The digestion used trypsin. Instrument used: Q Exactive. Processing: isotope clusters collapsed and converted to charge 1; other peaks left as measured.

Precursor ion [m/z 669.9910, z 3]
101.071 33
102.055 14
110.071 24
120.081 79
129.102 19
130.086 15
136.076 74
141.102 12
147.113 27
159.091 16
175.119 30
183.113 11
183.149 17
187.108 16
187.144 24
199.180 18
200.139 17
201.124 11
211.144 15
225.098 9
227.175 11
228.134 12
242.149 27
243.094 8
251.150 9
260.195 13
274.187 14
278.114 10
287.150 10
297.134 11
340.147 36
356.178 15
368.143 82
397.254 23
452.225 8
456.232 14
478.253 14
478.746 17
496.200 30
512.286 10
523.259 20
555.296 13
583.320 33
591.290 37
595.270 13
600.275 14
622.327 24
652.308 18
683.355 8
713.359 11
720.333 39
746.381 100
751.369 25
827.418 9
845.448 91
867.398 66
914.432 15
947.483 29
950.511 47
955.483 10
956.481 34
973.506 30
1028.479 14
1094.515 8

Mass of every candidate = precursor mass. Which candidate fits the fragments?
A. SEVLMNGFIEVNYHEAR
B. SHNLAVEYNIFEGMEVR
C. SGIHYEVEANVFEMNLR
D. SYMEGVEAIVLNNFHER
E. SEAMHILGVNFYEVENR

B; SHNLAVEYNIFEGMEVR.

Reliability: 99%
Labelled peaks: y1 = 175.119, y2 = 274.187, y5 = 591.290, y6 = 720.333, y7 = 867.398, y9 = 1094.515, b2 = 225.098, b4 = 452.225, b5 = 523.259, b6 = 622.327, b7 = 751.369, b8 = 914.432, b9 = 1028.479, Imm-E = 102.055, Imm-H = 110.071, Imm-F = 120.081, Imm-Y = 136.076